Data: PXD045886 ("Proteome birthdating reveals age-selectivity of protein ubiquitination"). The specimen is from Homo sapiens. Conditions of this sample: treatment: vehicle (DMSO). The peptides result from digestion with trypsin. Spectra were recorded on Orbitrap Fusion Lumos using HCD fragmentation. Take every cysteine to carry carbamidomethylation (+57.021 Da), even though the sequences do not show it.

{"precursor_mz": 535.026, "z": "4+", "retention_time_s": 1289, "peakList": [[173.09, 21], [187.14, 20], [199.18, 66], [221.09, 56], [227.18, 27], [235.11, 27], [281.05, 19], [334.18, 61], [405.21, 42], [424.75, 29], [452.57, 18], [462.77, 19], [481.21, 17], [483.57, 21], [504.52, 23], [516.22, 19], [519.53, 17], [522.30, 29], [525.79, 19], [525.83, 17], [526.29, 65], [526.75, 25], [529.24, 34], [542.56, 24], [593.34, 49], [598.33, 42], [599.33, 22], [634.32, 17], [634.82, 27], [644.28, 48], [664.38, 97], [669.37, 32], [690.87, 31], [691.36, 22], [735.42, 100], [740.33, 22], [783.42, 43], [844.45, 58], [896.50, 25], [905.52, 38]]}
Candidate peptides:
1. HATGNYIIIMDADLSHHPK[Label:2H(4)], possible
Precursor neutral mass: 2136.075 Da
Peak annotations:
* 522.30 = y4
* 634.32 = y11++
* 690.87 = y12++ +I
* 481.21 = b5
* 644.28 = b6 +Y
* 740.33 = b7-NH3